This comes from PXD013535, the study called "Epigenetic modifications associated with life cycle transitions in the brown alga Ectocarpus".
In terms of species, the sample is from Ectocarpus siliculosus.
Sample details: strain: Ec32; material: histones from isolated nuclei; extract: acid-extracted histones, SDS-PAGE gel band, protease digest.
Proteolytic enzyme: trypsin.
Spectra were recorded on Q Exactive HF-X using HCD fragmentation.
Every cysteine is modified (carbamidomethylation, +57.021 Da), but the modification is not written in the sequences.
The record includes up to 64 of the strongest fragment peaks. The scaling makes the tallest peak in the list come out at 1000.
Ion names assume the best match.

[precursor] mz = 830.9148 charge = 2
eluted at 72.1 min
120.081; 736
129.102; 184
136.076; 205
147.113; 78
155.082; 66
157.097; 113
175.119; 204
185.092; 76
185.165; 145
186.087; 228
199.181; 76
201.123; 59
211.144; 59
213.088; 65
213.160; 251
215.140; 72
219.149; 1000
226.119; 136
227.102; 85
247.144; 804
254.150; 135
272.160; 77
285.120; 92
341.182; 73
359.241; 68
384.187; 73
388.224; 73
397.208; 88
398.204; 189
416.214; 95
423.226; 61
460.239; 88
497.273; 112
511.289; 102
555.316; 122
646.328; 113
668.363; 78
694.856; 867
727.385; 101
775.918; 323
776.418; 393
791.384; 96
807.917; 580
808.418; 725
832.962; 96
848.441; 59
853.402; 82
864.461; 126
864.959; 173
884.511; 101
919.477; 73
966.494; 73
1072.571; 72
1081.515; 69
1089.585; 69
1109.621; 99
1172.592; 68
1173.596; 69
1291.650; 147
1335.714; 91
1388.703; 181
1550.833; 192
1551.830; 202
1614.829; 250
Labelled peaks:
| m/z | ion |
|---|---|
| 175.119 | y1 +R |
| 359.241 | y3 +AL |
| 853.402 | y7 |
| 966.494 | y8 +L |
| 1081.515 | y9 +D |
| 1291.650 | y11 +PL |
| 646.328 | y11^2 |
| 1388.703 | y12 +P |
| 694.856 | y12^2 |
| 186.087 | b2 +NA |
| 808.418 | b8 |
| 791.384 | b8-NH3 |
| 423.226 | internal PPLD |
| 136.076 | immonium Y |
Peptide call: NASPPLDLSEYDALR
Confidence in the match: 99%
Monoisotopic mass: 1659.8104 Da; Explained intensity: 27%; Bonds covered: 8 of 14; From protein: NADH:ubiquinone oxidoreductase intermediate-associated protein 30 domain-containing protein (Esi_0322_0034, D8LL63); Location: 183-197; Species: Ectocarpus siliculosus; Measured neutral mass: 1659.815 Da
Likely interfering peptide: VILPEPQPLLTPESK/2 at m/z 830.98, with y1 147.113, b2 213.160, y4 460.239, y8 884.511, y10 1109.621, y12 1335.714